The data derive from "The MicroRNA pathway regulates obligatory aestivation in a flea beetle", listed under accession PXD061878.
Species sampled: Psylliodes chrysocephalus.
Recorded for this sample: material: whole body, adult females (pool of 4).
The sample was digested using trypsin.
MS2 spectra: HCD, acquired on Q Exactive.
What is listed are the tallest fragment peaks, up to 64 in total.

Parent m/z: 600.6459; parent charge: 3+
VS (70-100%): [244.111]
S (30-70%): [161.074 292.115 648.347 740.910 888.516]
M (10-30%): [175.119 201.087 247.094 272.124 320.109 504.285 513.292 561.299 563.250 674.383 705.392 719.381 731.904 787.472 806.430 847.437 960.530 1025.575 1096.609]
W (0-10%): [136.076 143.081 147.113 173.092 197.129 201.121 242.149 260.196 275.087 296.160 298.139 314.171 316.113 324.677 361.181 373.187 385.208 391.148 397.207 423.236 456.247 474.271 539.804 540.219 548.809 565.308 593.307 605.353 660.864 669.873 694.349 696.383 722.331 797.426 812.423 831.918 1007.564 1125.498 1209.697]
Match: (cam)-MMAAELAHTLLSLGER
Confidence: 80%
Next best: M(cam)MAAELAHTLLSLGER (confidence 10%)
Taxon: Psylliodes chrysocephalus
Precursor neutral mass: 1798.916 Da
Peak labels, taking the likeliest candidate: 740.910 (y14++) | 161.074 (a1) | 888.516 (y8) | 292.115 (a2) | 1025.575 (y9) | 806.430 (y15++) | 705.392 (y13++) | 674.383 (y6) | 1096.609 (y10) | 513.292 (y9++) | 787.472 (y7) | 272.124 (internal AAE) | 561.299 (y5) | 201.087 (internal AE) | 731.904 (y14-H2O++) | 320.109 (b2) | 504.285 (y9-H2O++) | 175.119 (y1) | 391.148 (b3) | 385.208 (internal AAEL) | 669.873 (y12++) | 296.160 (internal AEL-H2O) | 361.181 (y3) | 605.353 (y11++) | 143.081 (internal AA) | 696.383 (y13-H2O++) | 201.121 (internal LS) | 539.804 (y10-H2O++) | 548.809 (y10++) | 660.864 (y12-H2O++) | 1209.697 (y11) | 314.171 (internal AEL) | 797.426 (y15-H2O++) | 474.271 (y4) | 173.092 (internal AE-CO) | 1007.564 (y9-H2O) | 423.236 (internal LAHT)